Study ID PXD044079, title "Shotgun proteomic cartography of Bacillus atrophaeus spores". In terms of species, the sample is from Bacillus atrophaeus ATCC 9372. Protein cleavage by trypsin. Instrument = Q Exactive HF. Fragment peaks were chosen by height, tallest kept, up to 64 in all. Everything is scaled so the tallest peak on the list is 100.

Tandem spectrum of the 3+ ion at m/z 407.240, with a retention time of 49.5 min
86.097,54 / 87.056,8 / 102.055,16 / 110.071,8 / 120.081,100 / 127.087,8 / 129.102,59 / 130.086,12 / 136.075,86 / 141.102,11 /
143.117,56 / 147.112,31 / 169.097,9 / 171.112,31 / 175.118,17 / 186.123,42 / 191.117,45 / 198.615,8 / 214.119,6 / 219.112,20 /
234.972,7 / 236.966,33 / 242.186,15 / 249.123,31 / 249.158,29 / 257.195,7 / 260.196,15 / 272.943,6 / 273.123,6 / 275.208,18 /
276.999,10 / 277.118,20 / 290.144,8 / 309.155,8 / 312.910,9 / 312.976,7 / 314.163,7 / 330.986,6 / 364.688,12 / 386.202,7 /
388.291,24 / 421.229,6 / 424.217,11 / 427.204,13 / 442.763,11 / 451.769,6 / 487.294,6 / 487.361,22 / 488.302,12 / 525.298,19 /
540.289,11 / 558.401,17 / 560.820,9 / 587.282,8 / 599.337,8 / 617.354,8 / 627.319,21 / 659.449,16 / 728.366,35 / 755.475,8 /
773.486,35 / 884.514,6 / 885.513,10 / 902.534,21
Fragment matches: 120.081: F immonium | 129.102: y1-H2O | 143.117: a2 | 86.097: L/I immonium | 191.117: int(AF-CO) | 773.486: y7 | 171.112: b2 | 147.112: y1 | 249.123: int(FE-CO) | 388.291: y3 | 487.361: y4 | 902.534: y8 | 219.112: int(AF) | 277.118: int(FE) | 525.298: y9^2+ | 275.208: y2 | 558.401: y5 | 102.055: E immonium | 659.449: y6 | 242.186: int(LK) | 130.086: y1-NH3 | 442.763: y8-H2O^2+ | 885.513: y8-NH3 | 560.820: y10^2+ | 755.475: y7-H2O | 87.056: N immonium | 386.202: int(NTAV) | 257.195: y2-H2O | 884.514: y8-H2O | 451.769: y8^2+
Best match: VAFENTAVLKK, almost certain
Monoisotopic mass: 1218.6972 Da | Matched intensity: 59% | Bond coverage: 10 of 10 | Protein's organism: Bacillus atrophaeus | Measured neutral mass: 1218.698 Da